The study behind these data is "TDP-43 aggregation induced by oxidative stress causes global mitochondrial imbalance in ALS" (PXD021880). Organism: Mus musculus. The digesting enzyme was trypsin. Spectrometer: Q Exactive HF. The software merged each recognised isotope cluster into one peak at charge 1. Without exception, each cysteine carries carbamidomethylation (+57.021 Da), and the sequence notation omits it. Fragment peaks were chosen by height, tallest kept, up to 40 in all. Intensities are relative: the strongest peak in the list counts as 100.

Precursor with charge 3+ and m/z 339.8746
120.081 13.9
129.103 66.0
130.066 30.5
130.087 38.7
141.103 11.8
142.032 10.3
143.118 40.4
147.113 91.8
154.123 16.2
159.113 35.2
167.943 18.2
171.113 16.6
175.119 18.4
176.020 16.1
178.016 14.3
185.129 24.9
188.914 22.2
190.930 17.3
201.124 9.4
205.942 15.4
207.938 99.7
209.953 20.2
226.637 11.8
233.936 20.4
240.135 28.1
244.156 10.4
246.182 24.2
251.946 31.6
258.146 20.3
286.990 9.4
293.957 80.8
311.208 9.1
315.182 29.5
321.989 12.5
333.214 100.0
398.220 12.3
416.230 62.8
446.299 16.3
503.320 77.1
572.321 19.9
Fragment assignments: 147.113 (y1), 246.182 (y2), 333.214 (y3), 446.299 (y4), 503.320 (y5), 315.182 (b2), 416.230 (b3), 572.321 (b5), 129.103 (y1-H2O), 130.087 (y1-NH3), 398.220 (b3-H2O), 240.135 (internal TVG-H2O), 258.146 (internal TVG)
Candidate: KWTVGLSVK (confidence 99%)
Calculated mass: 1016.6019 Da | Mass error: +0.1 ppm | Share of listed intensity explained: 48% | Backbone bonds with an ion: 7 of 8 | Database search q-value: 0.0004 | Protein's organism: Mus musculus | Residues whose order the peaks leave open: K1-W2